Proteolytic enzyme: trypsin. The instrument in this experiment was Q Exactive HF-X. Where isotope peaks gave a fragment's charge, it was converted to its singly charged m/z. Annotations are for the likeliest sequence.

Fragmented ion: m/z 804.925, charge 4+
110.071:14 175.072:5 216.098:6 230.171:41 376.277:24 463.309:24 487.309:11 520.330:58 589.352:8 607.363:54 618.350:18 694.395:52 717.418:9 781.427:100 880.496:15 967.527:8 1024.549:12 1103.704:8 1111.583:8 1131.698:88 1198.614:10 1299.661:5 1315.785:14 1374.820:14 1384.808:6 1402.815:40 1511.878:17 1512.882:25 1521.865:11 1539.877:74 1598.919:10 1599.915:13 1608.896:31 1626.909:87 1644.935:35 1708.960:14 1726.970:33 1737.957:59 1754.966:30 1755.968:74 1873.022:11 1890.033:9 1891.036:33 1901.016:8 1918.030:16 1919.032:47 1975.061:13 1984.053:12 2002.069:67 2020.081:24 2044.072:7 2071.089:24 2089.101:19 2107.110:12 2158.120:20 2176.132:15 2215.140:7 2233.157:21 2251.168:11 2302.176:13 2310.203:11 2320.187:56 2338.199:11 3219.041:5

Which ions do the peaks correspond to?
376.277 = y1 +K[+229.1629], 463.309 = y2 +S, 520.330 = y3 +G, 607.363 = y4 +S, 694.395 = y5 +S, 781.427 = y6 +S, 880.496 = y7 +V, 967.527 = y8 +S, 1024.549 = y9 +G, 1111.583 = y10 +S, 1198.614 = y11 +S, 1299.661 = y12 +T, 487.309 = b3 +[+229.1629]-GTV, 618.350 = b4 +M, 717.418 = b5 +V, 1131.698 = b7 +GK[+229.1629], 1315.785 = b9 +PS, 1402.815 = b10 +S, 1539.877 = b11 +H, 1626.909 = b12 +S, 1754.966 = b13 +Q, 1918.030 = b14 +Y, 589.352 = y4-H2O, 1384.808 = b10-H2O, 1521.865 = b11-H2O, 1608.896 = b12-H2O, 1901.016 = b14-NH3, 2089.101 = b16-NH3, 2176.132 = b17-NH3, 2320.187 = b19-NH3, 1103.704 = a7, 1374.820 = a10, 1511.878 = a11, 1598.919 = a12, 1726.970 = a13, 1890.033 = a14, 175.072 = int. SS, 216.098 = int. SQ, 110.071 = imm(H), 230.171 = cleaved tag, 1512.882 = a11+i, 1599.915 = a12+i

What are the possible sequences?
[+229.1629]-GTVMVGK[+229.1629]PSSHSQYTSSGSVSSSGSK[+229.1629]
Reliability: 0.99
Close rivals: n/a

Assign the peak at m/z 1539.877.
The ion b11 gives the peak at m/z 1539.877; it corresponds to the first 11 residues (GTVMVGKPSSH), charge 1+.

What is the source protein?
Mediator of RNA polymerase II transcription subunit 1 (MED1, Q15648), residues 1070 to 1095.